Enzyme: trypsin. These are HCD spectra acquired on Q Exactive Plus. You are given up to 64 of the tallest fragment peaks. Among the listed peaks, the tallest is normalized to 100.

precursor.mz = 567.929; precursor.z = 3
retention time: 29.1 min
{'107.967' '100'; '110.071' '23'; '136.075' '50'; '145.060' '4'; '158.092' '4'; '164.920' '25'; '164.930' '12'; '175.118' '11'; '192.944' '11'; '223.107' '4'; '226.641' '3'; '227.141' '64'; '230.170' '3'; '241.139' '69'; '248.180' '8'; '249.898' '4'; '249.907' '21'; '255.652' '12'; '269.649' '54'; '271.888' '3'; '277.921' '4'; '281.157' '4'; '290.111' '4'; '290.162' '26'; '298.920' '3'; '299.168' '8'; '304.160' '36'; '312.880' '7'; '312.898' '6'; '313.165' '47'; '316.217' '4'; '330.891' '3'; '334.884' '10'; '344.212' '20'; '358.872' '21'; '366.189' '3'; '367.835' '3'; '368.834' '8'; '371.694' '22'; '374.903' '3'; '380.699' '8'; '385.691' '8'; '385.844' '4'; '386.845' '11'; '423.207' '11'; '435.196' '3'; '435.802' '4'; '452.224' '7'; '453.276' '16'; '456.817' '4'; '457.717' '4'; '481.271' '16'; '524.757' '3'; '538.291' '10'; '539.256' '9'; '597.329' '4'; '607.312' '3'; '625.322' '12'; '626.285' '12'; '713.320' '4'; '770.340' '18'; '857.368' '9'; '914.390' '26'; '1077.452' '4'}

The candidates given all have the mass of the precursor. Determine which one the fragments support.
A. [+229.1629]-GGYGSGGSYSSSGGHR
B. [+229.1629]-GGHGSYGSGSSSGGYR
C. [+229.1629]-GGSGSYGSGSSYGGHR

The answer is B.

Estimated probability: 99%
Peaks accounted for: 241.139 is b3(2+); 269.649 is b4(2+); 136.075 is immonium Y; 313.165 is b5(2+); 304.160 is b5-H2O(2+); 914.390 is y10; 110.071 is immonium H; 344.212 is b2; 770.340 is y8; 453.276 is a3; 481.271 is b3; 625.322 is b5; 626.285 is y6; 423.207 is b7(2+); 175.118 is y1; 538.291 is b4; 539.256 is y5; 857.368 is y9; 385.691 is b6-H2O(2+); 452.224 is y4; 1077.452 is y11; 145.060 is int GS; 158.092 is y1-NH3; 457.717 is b8-H2O(2+); 597.329 is a5; 713.320 is y7; 316.217 is a2; 435.196 is y4-NH3; 230.170 is intact tag; 607.312 is b5-H2O